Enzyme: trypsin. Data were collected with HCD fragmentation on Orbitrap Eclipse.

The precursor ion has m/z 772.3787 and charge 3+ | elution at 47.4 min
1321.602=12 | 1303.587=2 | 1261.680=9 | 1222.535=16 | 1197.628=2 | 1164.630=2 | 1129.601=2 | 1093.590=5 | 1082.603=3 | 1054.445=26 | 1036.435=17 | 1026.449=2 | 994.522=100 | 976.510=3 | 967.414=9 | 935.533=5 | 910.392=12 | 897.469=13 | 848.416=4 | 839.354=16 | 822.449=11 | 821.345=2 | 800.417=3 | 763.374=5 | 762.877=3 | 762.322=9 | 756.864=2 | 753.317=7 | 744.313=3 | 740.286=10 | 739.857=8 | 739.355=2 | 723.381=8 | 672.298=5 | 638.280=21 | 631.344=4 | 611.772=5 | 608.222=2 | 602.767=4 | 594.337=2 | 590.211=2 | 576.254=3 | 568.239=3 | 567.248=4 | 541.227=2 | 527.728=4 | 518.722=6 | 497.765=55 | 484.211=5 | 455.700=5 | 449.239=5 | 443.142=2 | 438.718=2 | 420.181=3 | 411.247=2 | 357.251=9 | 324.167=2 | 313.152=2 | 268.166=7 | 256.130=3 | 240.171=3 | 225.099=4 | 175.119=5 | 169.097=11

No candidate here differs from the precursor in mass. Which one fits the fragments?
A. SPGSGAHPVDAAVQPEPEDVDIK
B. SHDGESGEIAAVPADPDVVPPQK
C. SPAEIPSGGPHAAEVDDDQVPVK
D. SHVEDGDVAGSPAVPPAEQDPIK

Selected: D, SHVEDGDVAGSPAVPPAEQDPIK.

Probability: 0.99
Identified fragments: y9 = 994.522 | y9++ = 497.765 | b11 = 1054.445 | int(PPAEQD) = 638.280 | b11-H2O = 1036.435 | b13 = 1222.535 | b8 = 839.354 | y8 = 897.469 | b14 = 1321.602 | b9 = 910.392 | int(PA) = 169.097 | b7 = 740.286 | y3 = 357.251 | b10 = 967.414 | y12 = 1261.680 | int(PAV) = 268.166 | b11-H2O++ = 518.722 | b9++ = 455.700 | y10 = 1093.590 | y8++ = 449.239 | b13++ = 611.772 | b10++ = 484.211 | b11++ = 527.728 | b13-H2O++ = 602.767 | b12-H2O++ = 567.248 | y12++ = 631.344 | b2 = 225.099 | b12++ = 576.254 | y9-H2O = 976.510 | y7 = 800.417 | b8++ = 420.181 | int(SPA) = 256.130 | b5 = 568.239 | b3 = 324.167 | y11 = 1164.630 | b14-H2O = 1303.587 | int(AGSP) = 313.152 | int(PAEQD) = 541.227 | a11 = 1026.449 | b8-H2O = 821.345